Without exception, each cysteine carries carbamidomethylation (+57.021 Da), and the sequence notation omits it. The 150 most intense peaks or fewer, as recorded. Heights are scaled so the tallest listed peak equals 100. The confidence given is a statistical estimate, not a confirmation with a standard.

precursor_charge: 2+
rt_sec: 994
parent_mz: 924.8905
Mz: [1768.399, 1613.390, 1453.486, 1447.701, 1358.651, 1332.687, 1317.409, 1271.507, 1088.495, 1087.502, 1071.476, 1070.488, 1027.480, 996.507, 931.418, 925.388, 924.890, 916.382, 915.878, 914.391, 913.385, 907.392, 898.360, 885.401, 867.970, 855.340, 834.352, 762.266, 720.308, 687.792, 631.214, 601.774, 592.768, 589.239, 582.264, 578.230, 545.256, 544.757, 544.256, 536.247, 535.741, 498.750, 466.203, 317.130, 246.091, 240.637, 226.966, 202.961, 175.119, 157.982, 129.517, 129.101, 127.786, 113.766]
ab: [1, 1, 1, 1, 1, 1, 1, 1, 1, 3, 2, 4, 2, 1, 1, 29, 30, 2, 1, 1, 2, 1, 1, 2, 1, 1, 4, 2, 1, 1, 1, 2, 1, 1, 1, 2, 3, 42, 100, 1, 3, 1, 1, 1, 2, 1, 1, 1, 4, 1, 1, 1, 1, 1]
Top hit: MNATGGDDPRNAAGGCER (0.99)
Formula: C69H113N27O29S2; Calculated mass: 1847.7639 Da; Mass error: +1.4 ppm; Measured neutral mass: 1847.766 Da; Order not shown by the fragments: M1-N2, T4-G5, G6-D7, P9-R10, G14-E17
Fragment matches: y1 at 175.119, y5 at 578.230, y7 at 720.308, y8 at 834.352, y10 at 1087.502, y10++ at 544.256, y11++ at 601.774, y13++ at 687.792, b2 at 246.091, b3 at 317.130, b8 at 762.266, y10-NH3 at 1070.488, y10-NH3++ at 535.741, y11-H2O++ at 592.768, parent-H2O++ at 915.878, parent-NH3++ at 916.382, parent++ at 924.890, y10-NH3++ 13C at 536.247, y10++ 13C at 544.757, y10++ 13C2 at 545.256, parent++ 13C at 925.388

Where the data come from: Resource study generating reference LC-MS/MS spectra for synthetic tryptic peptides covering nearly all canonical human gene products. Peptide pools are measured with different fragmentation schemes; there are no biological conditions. The sample: run type: standard. Ions fragmented via HCD. Origin: chemical peptide synthesis.